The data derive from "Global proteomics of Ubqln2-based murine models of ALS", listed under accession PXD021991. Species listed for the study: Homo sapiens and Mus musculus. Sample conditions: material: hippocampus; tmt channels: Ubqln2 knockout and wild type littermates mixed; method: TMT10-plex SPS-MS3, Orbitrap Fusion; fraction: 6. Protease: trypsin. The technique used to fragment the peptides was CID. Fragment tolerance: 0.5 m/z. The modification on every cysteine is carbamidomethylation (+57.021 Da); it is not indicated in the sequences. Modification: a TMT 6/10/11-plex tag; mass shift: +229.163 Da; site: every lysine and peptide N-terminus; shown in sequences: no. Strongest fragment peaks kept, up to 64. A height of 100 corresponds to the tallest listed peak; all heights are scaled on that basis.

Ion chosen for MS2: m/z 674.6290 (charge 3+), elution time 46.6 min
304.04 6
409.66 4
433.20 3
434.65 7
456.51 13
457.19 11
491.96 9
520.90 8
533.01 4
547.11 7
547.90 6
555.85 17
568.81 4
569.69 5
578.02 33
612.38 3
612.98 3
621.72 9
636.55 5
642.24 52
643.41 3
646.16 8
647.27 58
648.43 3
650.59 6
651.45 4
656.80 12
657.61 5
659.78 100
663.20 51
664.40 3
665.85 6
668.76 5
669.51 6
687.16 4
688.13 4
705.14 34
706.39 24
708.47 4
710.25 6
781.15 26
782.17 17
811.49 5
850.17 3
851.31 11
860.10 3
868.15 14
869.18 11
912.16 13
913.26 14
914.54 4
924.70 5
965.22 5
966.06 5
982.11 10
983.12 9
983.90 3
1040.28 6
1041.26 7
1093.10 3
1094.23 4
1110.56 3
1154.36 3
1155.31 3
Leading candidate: TYTDAMQNYN[+0.9840]GNDER
Estimated confidence: 75%
Next best: TYTDAMQNYNGN[+0.9840]DER (15%)
Organism: Mus musculus
Measured neutral mass: 2020.865 Da
Annotation (best match):
- y2, 304.04
- y4, 533.01
- y6, 705.14
- y7, 868.15
- y7^2+, 434.65
- y8, 982.11
- y8^2+, 491.96
- y9^2+, 555.85
- y10^2+, 621.72
- y11^2+, 656.80
- b4, 710.25
- b5, 781.15
- b6, 912.16
- b6^2+, 456.51
- b7, 1040.28
- b7^2+, 520.90
- b8, 1154.36
- b8^2+, 578.02
- b9^2+, 659.78
- y6-H2O, 687.16
- b5 iso1, 782.17
- b8 iso1, 1155.31